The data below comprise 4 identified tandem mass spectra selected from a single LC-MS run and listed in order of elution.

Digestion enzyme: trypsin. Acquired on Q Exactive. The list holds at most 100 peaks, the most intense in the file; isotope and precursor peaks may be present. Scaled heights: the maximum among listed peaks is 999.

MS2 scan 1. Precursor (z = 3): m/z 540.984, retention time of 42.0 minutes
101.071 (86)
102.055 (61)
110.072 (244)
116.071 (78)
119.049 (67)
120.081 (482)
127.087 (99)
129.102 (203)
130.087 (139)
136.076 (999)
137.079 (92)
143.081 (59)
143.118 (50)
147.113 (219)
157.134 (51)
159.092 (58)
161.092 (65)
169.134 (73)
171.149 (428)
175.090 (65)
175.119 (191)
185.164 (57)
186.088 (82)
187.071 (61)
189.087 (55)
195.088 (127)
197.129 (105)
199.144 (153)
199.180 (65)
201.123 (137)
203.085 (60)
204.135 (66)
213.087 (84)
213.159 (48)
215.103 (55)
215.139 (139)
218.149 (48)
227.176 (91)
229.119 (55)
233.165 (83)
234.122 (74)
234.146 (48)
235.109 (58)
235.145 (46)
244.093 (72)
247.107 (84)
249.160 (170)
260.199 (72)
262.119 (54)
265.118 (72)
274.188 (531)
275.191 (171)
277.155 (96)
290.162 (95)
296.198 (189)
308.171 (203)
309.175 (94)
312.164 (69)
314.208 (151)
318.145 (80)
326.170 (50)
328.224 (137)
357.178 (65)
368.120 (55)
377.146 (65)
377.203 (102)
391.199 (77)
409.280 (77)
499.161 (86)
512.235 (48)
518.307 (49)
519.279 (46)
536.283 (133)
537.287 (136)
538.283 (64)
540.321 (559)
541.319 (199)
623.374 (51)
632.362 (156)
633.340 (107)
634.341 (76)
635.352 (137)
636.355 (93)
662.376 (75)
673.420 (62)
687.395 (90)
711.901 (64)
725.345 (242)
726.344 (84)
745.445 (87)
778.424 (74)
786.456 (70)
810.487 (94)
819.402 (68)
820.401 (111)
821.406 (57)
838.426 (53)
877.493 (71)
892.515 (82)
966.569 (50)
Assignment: VVVDIEGVHLNSVLK
Posterior probability: 0.99
Alternatives: n/a
Matched peaks: [(102.055, "imm. E"), (110.072, "imm. H"), (129.102, "y1-H2O"), (130.087, "y1-NH3"), (147.113, "y1"), (171.149, "a2"), (199.144, "b2"), (215.139, "y4-NH3++"), (260.199, "y2"), (662.376, "y12++"), (673.420, "y6"), (711.901, "y13++"), (810.487, "y7"), (892.515, "y8-NH3"), (966.569, "y9")]
Probably mixed in: HGIPIDADYVFDVR (3+), giving y1 175.119, b2 195.088, y2 274.188, b3 308.171, b5 518.307, y4 536.283, b6 633.340, y5 635.352, b8 819.402

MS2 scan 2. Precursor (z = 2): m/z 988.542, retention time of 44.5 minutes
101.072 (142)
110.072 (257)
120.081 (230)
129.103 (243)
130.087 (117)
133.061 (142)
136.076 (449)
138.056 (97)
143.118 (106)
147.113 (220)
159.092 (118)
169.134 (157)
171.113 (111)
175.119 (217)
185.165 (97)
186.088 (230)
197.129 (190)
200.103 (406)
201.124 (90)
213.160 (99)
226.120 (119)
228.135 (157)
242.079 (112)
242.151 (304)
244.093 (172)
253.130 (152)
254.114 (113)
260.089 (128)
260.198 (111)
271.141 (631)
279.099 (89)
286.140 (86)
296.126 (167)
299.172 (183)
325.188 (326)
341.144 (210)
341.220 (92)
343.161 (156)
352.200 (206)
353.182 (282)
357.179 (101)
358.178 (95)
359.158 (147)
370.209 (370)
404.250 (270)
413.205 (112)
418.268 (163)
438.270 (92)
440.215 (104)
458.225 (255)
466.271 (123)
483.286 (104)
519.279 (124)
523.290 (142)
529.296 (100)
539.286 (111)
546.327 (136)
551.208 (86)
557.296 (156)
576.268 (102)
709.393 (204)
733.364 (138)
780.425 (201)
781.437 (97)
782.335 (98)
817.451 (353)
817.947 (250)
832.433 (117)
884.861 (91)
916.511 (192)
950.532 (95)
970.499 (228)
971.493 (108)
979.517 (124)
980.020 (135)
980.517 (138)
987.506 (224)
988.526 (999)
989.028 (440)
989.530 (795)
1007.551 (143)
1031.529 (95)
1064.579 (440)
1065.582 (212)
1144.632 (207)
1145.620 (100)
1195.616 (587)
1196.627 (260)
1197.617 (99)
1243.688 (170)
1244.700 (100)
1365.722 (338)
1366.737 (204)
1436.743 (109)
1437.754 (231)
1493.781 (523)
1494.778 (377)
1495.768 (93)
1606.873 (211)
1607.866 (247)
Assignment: QAAVLGAGIMGGGIAYQSALK
Posterior probability: 0.99
Alternatives: n/a
Matched peaks: [(101.072, "a1"), (129.103, "y1-H2O"), (130.087, "y1-NH3"), (136.076, "imm. Y"), (143.118, "internal-AV-CO"), (147.113, "y1"), (171.113, "internal-AV"), (185.165, "internal-VL-CO"), (186.088, "internal-GAG"), (200.103, "b2"), (213.160, "internal-VL"), (228.135, "internal-GGI"), (242.151, "internal-AAV"), (253.130, "b3-H2O"), (254.114, "b3-NH3"), (260.198, "y2"), (271.141, "b3"), (299.172, "internal-LGAG"), (341.220, "internal-AVLG"), (352.200, "b4-H2O"), (353.182, "b4-NH3"), (370.209, "b4"), (418.268, "y4"), (466.271, "b5-NH3"), (523.290, "b6-NH3"), (529.296, "y5-NH3"), (546.327, "y5"), (709.393, "y6"), (780.425, "y7"), (950.532, "y9"), (1007.551, "y10"), (1064.579, "y11"), (1065.582, "y11 M+1"), (1195.616, "y12"), (1196.627, "y12 M+1"), (1365.722, "y14"), (1366.737, "y14 M+1"), (1436.743, "y15"), (1493.781, "y16"), (1494.778, "y16 M+1"), (1606.873, "y17"), (1607.866, "y17 M+1")]

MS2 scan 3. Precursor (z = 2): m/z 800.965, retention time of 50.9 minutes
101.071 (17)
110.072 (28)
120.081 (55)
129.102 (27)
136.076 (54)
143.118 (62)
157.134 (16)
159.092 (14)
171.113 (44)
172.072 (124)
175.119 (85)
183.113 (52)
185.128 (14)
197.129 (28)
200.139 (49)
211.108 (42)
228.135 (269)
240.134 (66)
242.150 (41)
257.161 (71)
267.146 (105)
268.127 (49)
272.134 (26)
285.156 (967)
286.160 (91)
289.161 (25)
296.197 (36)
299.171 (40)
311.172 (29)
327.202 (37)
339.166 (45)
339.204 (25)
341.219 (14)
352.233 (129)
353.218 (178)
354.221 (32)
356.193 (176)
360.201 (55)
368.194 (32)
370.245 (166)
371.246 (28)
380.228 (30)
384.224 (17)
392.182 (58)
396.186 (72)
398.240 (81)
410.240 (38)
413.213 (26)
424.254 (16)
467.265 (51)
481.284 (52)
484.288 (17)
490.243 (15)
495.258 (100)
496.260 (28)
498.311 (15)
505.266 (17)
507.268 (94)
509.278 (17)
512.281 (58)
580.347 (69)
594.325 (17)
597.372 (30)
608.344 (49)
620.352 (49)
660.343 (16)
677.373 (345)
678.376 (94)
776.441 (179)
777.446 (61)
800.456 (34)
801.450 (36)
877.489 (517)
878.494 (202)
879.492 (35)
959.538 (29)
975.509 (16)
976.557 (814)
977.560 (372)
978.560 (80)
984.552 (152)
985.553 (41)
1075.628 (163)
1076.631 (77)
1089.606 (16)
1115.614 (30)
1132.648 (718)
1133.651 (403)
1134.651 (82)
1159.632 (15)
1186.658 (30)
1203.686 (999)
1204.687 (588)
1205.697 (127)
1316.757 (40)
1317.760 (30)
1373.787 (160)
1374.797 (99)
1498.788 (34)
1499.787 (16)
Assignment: INGIAGVVTVGLFANR
Posterior probability: 0.99
Alternatives: n/a
Matched peaks: [(120.081, "imm. F"), (143.118, "internal-GI-CO"), (157.134, "internal-IA-CO"), (171.113, "internal-GI"), (172.072, "internal-NG"), (175.119, "y1"), (185.128, "internal-IA"), (200.139, "a2"), (211.108, "b2-NH3"), (228.135, "b2"), (242.150, "internal-GIA"), (257.161, "a3"), (267.146, "b3-H2O"), (268.127, "b3-NH3"), (272.134, "y2-NH3"), (285.156, "b3"), (286.160, "b3 M+1"), (289.161, "y2"), (299.171, "internal-GIAG"), (327.202, "internal-AGVV"), (341.219, "internal-IAGV"), (356.193, "internal-NGIA"), (360.201, "y3"), (370.245, "a4"), (371.246, "a4 M+1"), (380.228, "b4-H2O"), (398.240, "b4"), (490.243, "y4-NH3"), (507.268, "y4"), (608.344, "b7-NH3"), (620.352, "y5"), (660.343, "y6-NH3"), (677.373, "y6"), (678.376, "y6 M+1"), (776.441, "y7"), (777.446, "y7 M+1"), (877.489, "y8"), (878.494, "y8 M+1"), (879.492, "y8 M+2"), (959.538, "y9-NH3"), (976.557, "y9"), (977.560, "y9 M+1"), (978.560, "y9 M+2"), (1075.628, "y10"), (1076.631, "y10 M+1"), (1115.614, "y11-NH3"), (1132.648, "y11"), (1133.651, "y11 M+1"), (1134.651, "y11 M+2"), (1186.658, "y12-NH3"), (1203.686, "y12"), (1204.687, "y12 M+1"), (1205.697, "y12 M+2"), (1373.787, "y14"), (1374.797, "y14 M+1")]

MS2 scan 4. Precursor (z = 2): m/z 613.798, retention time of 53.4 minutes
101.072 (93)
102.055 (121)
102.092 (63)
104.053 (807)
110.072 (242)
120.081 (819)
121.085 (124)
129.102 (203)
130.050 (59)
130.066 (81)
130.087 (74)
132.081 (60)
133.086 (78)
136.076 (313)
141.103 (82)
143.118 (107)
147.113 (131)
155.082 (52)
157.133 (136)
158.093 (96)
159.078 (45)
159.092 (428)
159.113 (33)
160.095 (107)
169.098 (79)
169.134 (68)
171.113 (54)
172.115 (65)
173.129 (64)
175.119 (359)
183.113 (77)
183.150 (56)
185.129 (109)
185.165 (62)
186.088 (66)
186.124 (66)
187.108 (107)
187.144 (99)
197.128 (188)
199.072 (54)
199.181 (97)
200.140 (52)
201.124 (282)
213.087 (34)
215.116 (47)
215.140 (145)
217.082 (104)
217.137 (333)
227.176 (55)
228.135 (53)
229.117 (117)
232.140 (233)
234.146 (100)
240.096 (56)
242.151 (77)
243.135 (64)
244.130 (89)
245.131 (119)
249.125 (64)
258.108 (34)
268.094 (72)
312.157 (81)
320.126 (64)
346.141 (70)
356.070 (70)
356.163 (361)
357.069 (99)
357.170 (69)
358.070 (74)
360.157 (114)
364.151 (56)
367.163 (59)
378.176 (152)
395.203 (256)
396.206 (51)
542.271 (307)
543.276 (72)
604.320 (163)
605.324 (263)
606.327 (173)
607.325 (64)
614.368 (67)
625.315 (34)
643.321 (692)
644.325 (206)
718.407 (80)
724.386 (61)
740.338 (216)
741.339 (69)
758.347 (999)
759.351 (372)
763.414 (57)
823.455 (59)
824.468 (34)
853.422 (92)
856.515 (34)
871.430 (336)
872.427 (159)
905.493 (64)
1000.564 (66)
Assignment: (pyro)-QIMLDTFYGR
Posterior probability: 0.99
Alternatives: n/a
Matched peaks: [(101.072, "imm. Q"), (104.053, "imm. M"), (120.081, "imm. F"), (121.085, "imm. F M+1"), (136.076, "imm. Y"), (158.093, "y1-NH3"), (175.119, "y1"), (197.128, "a2"), (199.072, "internal-DT-H2O"), (201.124, "internal-LD-CO"), (215.116, "y2-NH3"), (217.082, "internal-DT"), (217.137, "internal-IM-CO"), (229.117, "internal-LD"), (232.140, "y2"), (245.131, "internal-IM"), (249.125, "internal-TF"), (346.141, "internal-DTF-H2O"), (356.163, "b3"), (357.170, "b3 M+1"), (360.157, "internal-MLD"), (364.151, "internal-DTF"), (378.176, "y3-NH3"), (395.203, "y3"), (396.206, "y3 M+1"), (542.271, "y4"), (543.276, "y4 M+1"), (625.315, "y5-H2O"), (643.321, "y5"), (644.325, "y5 M+1"), (740.338, "y6-H2O"), (741.339, "y6-H2O M+1"), (758.347, "y6"), (759.351, "y6 M+1"), (853.422, "y7-H2O"), (871.430, "y7"), (872.427, "y7 M+1")]